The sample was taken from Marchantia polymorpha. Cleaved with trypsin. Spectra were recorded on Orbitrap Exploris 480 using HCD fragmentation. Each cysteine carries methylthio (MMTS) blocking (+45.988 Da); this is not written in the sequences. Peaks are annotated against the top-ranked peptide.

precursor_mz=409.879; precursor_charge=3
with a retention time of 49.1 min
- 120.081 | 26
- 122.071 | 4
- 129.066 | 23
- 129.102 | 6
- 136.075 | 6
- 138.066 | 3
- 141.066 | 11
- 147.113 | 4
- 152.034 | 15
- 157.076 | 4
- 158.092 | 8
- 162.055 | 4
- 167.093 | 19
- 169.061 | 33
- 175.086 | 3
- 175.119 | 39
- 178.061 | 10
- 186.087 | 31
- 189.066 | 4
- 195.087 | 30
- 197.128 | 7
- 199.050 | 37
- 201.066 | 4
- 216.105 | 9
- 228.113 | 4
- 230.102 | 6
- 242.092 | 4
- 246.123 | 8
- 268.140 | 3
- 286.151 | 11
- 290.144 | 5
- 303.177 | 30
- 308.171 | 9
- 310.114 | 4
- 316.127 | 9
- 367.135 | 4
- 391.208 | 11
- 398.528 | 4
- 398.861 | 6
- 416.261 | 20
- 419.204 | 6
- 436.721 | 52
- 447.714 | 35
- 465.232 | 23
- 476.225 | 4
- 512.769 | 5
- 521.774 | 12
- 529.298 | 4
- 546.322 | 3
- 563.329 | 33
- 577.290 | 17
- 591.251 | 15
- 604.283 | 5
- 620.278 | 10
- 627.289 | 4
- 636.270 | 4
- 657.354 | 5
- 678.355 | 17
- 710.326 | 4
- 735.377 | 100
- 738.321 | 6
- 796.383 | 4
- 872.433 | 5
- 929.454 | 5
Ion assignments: 175.119 y1, 303.177 y2, 416.261 y3, 563.329 y4, 678.355 y5, 735.377 y6, 872.433 y7, 436.721 y7^2+, 929.454 y8, 465.232 y8^2+, 521.774 y9^2+, 186.087 b2, 286.151 y2-17, 512.769 y9-18^2+, 577.290 y10-17^2+, 169.061 b2-17, 476.225 b5-17, 158.092 a2, 167.093 int. GH-28, 195.087 int. GH, 308.171 int. LGH, 310.114 int. HGD, 367.135 int. GHGD, 120.081 imm(F)
Best candidate: GQLGHGDFLQR
Confidence: 99%
PTMs: none | Molecular formula: C53H82N18O16 | Monoisotopic mass: 1226.6156 Da | Matched intensity: 63% | Observed mass: 1226.615 Da | Stretches of unproven order: G1-Q2